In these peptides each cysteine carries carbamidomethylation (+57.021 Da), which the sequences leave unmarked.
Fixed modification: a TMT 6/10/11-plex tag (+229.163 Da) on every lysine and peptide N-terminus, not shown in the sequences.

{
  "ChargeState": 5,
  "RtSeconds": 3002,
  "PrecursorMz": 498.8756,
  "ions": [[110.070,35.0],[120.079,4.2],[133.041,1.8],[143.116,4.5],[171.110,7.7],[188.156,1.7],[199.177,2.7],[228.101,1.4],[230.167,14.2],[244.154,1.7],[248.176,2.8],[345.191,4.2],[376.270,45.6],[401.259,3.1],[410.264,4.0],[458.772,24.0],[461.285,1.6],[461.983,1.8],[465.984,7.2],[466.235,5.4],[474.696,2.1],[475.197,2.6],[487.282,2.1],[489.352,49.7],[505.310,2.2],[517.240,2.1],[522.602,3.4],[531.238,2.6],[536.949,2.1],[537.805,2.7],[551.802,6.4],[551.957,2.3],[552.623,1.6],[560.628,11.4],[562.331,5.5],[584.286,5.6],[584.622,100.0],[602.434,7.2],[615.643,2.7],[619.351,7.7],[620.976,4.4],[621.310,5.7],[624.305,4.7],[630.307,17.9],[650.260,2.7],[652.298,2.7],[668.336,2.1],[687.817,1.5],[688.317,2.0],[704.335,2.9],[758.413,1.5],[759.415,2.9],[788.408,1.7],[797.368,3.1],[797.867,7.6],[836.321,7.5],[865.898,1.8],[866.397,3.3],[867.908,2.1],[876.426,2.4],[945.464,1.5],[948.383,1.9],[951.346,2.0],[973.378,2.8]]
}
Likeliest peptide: DVKN(deam)GECFRADHLLK (prob. 98%)
Mods: deamidation on N4; Formula: C101[13C]12H183N26[15N]3O31S; Monoisotopic mass: 2489.3669 Da; Matched intensity: 67%; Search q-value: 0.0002; Protein's organism: Mus musculus; Stretches of unproven order: V2-K3, C7-R9, A10-D11
Matched peaks:
110.070	imm H
120.079	imm F
133.041	imm C(cam)
230.167	whole tag
345.191	b1
376.270	y1
401.259	b3(2+)
458.772	b4(2+)
487.282	b5(2+)
489.352	y2
522.602	b9(3+)
551.802	b6(2+)
584.622	b11(3+)
602.434	y3
630.307	b12(3+)
867.908	b11-NH3(2+)
876.426	b11(2+)

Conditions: The sample was obtained from Mus musculus. The sample: run type: fraction series; material: striatum; mixed conditions: vehicle + L-dopa and sitagliptin + L-dopa; fraction: fraction 09. Proteins were digested with trypsin. Note that the data were acquired on Orbitrap Exploris 240 with HCD fragmentation.